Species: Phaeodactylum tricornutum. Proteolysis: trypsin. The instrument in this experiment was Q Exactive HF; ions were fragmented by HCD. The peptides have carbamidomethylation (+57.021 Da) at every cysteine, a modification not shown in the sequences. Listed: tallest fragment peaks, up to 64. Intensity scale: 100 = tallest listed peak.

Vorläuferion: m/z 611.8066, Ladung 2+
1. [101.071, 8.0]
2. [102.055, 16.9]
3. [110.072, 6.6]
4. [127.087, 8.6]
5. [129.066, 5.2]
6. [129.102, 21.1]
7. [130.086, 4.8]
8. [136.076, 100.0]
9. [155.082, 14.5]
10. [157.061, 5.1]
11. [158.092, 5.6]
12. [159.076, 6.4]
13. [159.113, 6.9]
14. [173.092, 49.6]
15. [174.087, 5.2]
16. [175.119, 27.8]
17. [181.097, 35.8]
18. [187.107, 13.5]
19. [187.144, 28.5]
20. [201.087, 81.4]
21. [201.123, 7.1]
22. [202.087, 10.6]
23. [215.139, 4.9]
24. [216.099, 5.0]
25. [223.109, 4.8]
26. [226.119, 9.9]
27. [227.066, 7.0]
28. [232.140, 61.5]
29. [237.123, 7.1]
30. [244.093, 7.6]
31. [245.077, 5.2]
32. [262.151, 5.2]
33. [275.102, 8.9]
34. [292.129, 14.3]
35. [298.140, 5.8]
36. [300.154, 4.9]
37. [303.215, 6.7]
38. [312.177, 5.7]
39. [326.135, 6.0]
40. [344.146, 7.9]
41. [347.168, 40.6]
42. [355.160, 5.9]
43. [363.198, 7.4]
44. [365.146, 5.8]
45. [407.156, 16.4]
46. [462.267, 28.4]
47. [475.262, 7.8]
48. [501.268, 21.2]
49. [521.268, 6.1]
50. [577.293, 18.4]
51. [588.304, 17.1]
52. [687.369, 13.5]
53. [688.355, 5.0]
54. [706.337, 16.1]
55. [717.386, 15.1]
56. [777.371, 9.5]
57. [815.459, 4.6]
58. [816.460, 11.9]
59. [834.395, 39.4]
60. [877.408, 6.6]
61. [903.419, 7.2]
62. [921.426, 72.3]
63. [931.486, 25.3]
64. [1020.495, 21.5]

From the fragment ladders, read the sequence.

The precursor's neutral mass is 1221.599 Da, given m/z 611.8066 and charge 2+.

y fragments, read from the C-terminus, starting with one water and one proton (19.018):
y1 175.119: +156.101 = R
y2 232.140: +57.021 = G
y3 347.168: +115.028 = possibly D
y4 475.262: +128.094 = K
y6 717.386: +242.124 = possibly E + L/I, or K + N (order not shown)
y7 816.460: +99.074 = V
y8 931.486: +115.026 = D
Gap from the last y ion to MH+: 291.12 = possibly Q + Y (order not shown)

Starting from a proton (1.007), the b series reads from the N-terminus:
b2 292.129: +291.122 = possibly Q + Y (order not shown)
b3 407.156: +115.027 = D

These steps get as far as [291.122 Da]DV[242.124 Da]K[115.028 Da]GR, leaving the gaps open.

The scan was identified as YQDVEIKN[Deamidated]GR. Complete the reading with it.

Gap 291.122 -> YQ (291.122)
Gap 242.124 -> EI (242.127)
Gap 115.028 -> N[Deamidated] (115.027)
Total: 1221.599 Da calculated, 1221.599 Da from the precursor.

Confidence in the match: very high, 99%
Assignments: 136.076 = Imm-Y, 232.140 = y2+, 347.168 = y3+, 175.119 = y1+, 931.486 = y8+, 102.055 = Imm-E, 407.156 = b3+, 717.386 = y6+, 292.129 = b2+, 816.460 = y7+, 275.102 = b2-NH3+, 101.071 = Imm-Q, 344.146 = internal DVE, 475.262 = y4+, 521.268 = y9-H2O++, 326.135 = internal DVE-H2O, 158.092 = y1-NH3+